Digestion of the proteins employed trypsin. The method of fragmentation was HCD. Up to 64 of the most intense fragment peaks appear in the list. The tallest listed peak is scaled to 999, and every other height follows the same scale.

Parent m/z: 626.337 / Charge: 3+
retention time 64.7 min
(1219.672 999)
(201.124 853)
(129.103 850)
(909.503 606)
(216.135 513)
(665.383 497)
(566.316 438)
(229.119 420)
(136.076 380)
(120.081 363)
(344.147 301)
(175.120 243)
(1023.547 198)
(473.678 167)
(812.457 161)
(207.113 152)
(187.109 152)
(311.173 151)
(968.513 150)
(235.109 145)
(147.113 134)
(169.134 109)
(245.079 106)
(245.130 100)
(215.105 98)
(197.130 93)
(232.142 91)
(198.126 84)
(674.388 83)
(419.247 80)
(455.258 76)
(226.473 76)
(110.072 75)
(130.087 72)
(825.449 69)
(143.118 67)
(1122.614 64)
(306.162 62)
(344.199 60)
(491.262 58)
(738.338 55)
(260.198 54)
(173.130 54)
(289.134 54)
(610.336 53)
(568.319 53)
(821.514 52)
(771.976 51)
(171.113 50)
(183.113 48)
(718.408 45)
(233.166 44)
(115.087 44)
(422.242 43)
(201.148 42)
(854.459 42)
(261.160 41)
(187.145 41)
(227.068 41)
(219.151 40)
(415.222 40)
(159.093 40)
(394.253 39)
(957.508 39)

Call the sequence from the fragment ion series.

The precursor appears at m/z 626.337 with charge 3+; its neutral mass is 1875.989 Da.

y-ion ladder, read starting at the C-terminus, from H2O plus a proton (19.018):
y1 175.120: +156.102 = R
y2 306.162: +131.042 = M
y3 419.247: +113.085 = L/I
y4 566.316: +147.069 = F
y5 665.383: +99.067 = V
y6 812.457: +147.074 = F
y7 909.503: +97.046 = P
y8 1023.547: +114.044 = N
y9 1122.614: +99.067 = V
y10 1219.672: +97.058 = P
Last y -> MH+ (whole peptide): 657.32 = a gap, left open

From the N-terminus, the b series, with one proton (1.007) as its origin:
b2 229.119: +228.112 = a gap consistent with D + L/I, or E + V, or M + P
b3 344.147: +115.028 = D
b ion 854.459: +510.312 = a gap, left open
b ion 968.513: +114.054 = N

b 344.147 plus y 1219.672 differs from the neutral mass plus two protons by 314.18 = a gap consistent with K + W

These singly charged ions give only part of the sequence: (228.112 Da)D(314.18 Da)PVNPFVFLMR. Leu and Ile weigh the same, so both are written L.

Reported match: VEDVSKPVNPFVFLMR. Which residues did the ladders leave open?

- VE: calculated 228.111, observed 228.112
- VSK: calculated 314.195, observed 314.18
Whole peptide: calculated 1875.992 Da, measured 1875.989.

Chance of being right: 99%
Peak annotations: {"1219.672": "y10", "201.124": "a2", "909.503": "y7", "216.135": "int SK", "665.383": "y5", "566.316": "y4", "229.119": "b2", "120.081": "Imm-F", "344.147": "b3", "175.120": "y1", "1023.547": "y8", "812.457": "y6", "187.109": "int VS", "311.173": "int PVN", "968.513": "b9", "169.134": "int PV-CO", "245.079": "int ED", "245.130": "int PF", "215.105": "int DV", "197.130": "int PV", "198.126": "int SK-H2O", "674.388": "y11++", "419.247": "y3", "455.258": "y7++", "1122.614": "y9", "306.162": "y2", "344.199": "int PFV", "289.134": "y2-NH3", "610.336": "y10++", "233.166": "int FL-CO", "854.459": "b8", "261.160": "int FL", "227.068": "int ED-H2O"}